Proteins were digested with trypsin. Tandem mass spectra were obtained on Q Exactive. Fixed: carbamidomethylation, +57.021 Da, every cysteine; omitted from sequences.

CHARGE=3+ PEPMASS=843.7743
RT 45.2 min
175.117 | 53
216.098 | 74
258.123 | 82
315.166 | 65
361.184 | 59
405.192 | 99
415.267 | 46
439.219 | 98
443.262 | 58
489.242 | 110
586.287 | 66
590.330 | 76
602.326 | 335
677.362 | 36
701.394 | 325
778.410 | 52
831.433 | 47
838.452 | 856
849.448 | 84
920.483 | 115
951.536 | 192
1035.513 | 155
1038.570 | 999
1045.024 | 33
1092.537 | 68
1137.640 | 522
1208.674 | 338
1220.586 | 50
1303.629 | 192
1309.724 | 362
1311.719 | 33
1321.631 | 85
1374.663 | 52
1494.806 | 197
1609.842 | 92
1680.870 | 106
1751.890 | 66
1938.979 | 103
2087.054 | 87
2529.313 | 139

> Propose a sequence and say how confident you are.
KSQVFSTAADGQTAVSIHVLQGER
Certainty: 99%

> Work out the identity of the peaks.
ion	m/z
y9	1038.57
y7	838.45
y10	1137.64
y12	1309.72
y11	1208.67
y5	602.33
y6	701.39
y14	1494.81
y8	951.54
b13-H2O	1303.63
b10	1035.51
precursor	2529.31
b9	920.48
y4	489.24
y16	1680.87
y15	1609.84
y20	2087.05
b13	1321.63
b8	849.45
b5	590.33
int. SQ	216.10
b11	1092.54
y17	1751.89
int. SQV	315.17
y3	361.18
b4	443.26
y1	175.12
b7	778.41
b14-H2O	1374.66
b12	1220.59
b8-H2O	831.43
a4	415.27
b6	677.36

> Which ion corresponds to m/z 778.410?
It is b7 at m/z 778.410: the first 7 residues (KSQVFST), charge 1+.